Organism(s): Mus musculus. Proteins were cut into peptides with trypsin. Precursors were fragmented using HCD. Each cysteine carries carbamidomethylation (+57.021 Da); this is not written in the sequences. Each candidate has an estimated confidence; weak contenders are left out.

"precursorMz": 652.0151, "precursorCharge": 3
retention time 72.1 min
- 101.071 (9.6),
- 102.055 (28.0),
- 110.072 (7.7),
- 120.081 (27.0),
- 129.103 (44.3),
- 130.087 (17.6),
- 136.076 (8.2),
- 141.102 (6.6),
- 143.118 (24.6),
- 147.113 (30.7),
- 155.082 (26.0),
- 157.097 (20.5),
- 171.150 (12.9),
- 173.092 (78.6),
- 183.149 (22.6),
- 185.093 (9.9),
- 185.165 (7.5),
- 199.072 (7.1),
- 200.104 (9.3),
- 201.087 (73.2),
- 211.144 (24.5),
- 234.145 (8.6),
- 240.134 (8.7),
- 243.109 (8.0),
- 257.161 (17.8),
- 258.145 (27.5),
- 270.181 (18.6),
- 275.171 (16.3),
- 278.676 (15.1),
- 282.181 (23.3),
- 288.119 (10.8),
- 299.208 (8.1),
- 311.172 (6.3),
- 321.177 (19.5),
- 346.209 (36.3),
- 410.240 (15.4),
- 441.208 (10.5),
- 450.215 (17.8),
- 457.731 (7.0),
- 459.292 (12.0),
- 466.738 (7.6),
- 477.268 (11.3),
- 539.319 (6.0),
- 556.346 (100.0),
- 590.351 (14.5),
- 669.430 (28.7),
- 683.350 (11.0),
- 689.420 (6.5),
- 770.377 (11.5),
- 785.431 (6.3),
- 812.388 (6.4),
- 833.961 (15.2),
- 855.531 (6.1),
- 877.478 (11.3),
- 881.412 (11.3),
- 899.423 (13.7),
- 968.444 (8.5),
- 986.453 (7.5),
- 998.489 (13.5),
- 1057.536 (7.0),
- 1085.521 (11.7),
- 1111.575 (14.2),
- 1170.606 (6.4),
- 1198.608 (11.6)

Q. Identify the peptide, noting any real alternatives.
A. AESPAGRVSDESVLPLAQK, probability 0.99

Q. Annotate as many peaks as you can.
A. 101.071: Imm-Q | 102.055: Imm-E | 129.103: y1-H2O | 130.087: y1-NH3 | 147.113: y1 | 157.097: int SP-CO | 173.092: a2 | 183.149: int LP-CO | 185.093: int SP | 200.104: int AQ | 201.087: b2 | 211.144: int LP | 257.161: y2-H2O | 258.145: y2-NH3 | 275.171: y2 | 278.676: y5++ | 282.181: int PLA | 288.119: b3 | 346.209: y3 | 410.240: int PLAQ | 459.292: y4 | 539.319: y5-NH3 | 556.346: y5 | 669.430: y6 | 785.431: y15++ | 833.961: y16++ | 855.531: y8 | 877.478: y17++

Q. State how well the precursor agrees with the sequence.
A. The mass error is +3.5 ppm, as the calculated m/z is 652.0128.

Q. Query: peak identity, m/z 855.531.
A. The ion at m/z 855.531 is y8, corresponding to the last 8 residues (SVLPLAQK), charge 1+.